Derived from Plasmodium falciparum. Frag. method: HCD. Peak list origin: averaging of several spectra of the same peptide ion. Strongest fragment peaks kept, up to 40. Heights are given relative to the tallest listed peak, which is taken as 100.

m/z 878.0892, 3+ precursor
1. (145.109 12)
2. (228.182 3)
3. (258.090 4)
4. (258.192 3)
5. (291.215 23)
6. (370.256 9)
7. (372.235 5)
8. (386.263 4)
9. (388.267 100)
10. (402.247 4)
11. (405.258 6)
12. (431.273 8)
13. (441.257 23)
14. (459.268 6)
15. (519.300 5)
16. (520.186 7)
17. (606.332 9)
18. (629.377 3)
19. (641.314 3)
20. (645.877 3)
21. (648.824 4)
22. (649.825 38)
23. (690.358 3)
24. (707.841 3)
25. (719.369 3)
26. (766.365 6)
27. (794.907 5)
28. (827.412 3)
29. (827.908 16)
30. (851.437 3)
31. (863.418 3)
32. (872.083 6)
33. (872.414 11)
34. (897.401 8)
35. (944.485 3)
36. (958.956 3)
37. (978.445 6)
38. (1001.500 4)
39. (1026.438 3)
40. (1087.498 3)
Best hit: [+144.1021]-INSPC[+57.0215]FDLQDK[+144.1021]EMC[+57.0215]SNNK[+144.1021]
Probability correct: 0.99
Competing matches: none in contention
Chemical formula: C101[13C]9H178N29[15N]3O36S3
Share of listed intensity explained: 61%
Labelled peaks:
145.11	intact tag
258.09	internal PC[+57.0215]
258.19	b1
291.22	y1
372.24	b2
402.25	internal K[+144.1021]E
405.26	y2
431.27	a3
441.26	b3-H2O
459.27	b3
519.30	y3
520.19	internal PC[+57.0215]FD
606.33	y4
629.38	internal LQDK[+144.1021]
641.31	y8-NH3²⁺
649.83	y8²⁺
766.37	y5
794.91	b11-H2O²⁺
827.91	y11²⁺
863.42	b6
872.08	prec-H2O³⁺
872.41	prec-NH3³⁺
897.40	y6
958.96	y13²⁺
978.45	b7
1026.44	y7
1087.50	y15²⁺